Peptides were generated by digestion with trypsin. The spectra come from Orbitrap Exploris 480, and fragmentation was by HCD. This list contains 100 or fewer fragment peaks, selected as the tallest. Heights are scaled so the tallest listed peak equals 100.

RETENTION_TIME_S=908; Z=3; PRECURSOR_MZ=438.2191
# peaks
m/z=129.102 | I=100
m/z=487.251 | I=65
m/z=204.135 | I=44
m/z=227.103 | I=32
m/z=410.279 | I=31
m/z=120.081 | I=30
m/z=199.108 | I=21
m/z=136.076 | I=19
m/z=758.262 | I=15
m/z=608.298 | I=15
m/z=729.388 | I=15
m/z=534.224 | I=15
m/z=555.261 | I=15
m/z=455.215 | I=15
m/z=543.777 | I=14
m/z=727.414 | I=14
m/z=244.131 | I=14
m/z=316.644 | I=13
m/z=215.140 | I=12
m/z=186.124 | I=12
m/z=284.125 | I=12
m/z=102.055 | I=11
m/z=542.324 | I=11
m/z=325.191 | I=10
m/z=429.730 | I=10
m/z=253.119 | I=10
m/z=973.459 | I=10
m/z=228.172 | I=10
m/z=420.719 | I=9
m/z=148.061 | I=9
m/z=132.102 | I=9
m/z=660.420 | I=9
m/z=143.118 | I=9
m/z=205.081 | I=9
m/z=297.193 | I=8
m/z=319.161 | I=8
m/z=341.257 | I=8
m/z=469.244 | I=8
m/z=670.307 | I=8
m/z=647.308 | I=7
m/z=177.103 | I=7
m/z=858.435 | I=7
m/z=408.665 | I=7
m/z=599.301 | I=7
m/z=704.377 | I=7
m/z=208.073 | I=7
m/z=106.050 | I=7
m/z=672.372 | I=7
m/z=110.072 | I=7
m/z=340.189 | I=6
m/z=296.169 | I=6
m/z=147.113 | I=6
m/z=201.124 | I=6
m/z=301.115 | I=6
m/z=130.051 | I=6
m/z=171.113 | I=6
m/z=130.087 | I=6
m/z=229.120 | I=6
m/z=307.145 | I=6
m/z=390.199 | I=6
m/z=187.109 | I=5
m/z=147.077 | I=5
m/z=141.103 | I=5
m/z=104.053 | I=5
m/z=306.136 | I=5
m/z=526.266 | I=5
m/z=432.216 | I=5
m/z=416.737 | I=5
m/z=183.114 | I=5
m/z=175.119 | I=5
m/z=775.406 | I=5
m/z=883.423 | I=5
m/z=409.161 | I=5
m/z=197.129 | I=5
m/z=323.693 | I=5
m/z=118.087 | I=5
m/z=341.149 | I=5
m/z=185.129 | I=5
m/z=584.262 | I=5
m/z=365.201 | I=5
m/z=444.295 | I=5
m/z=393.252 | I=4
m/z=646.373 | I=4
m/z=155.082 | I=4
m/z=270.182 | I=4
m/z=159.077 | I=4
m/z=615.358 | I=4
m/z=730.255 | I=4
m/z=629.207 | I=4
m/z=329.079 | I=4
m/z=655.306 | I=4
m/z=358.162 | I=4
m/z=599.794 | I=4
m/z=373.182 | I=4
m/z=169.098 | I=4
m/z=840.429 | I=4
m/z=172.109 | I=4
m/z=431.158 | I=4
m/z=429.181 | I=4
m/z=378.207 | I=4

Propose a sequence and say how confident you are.
PELDEGGKPADGK
Reliability: 0.99

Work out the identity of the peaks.
immonium E	102.055
y1-H2O	129.102
y1-NH3	130.087
y1	147.113
y2-H2O	186.124
y2-NH3	187.109
a2	199.108
y2	204.135
b2	227.103
y5++	244.131
internal PAD	284.125
internal KPA	297.193
y3	319.161
b3	340.189
internal PADG	341.149
internal ELD	358.162
y8++	365.201
y4	390.199
y9-H2O++	420.719
precursor-H2O+++	432.216
b4	455.215
y5-H2O	469.244
y5	487.251
y11++	543.777
b11++	555.261
b5	584.262
y12-H2O++	599.301
y12-NH3++	599.794
y12++	608.298
y6	615.358
y7	672.372
y8	729.388
y9-H2O	840.429
y9	858.435
y10	973.459

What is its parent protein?
Copper transport outer membrane protein, MctB (SAMN02745219_02225, A0A1M6I6Y3, Desulfofundulus thermosubterraneus), residues 286 to 298.

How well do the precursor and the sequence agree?
Calculated m/z: 438.2175; error: +3.7 ppm.

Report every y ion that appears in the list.
y1, y2, y3, y4, y5, y6, y7, y8, y9, y10, y11 and y12.

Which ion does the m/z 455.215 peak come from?
The m/z 455.215 peak is b4, meaning the first 4 residues (PELD), charge 1+.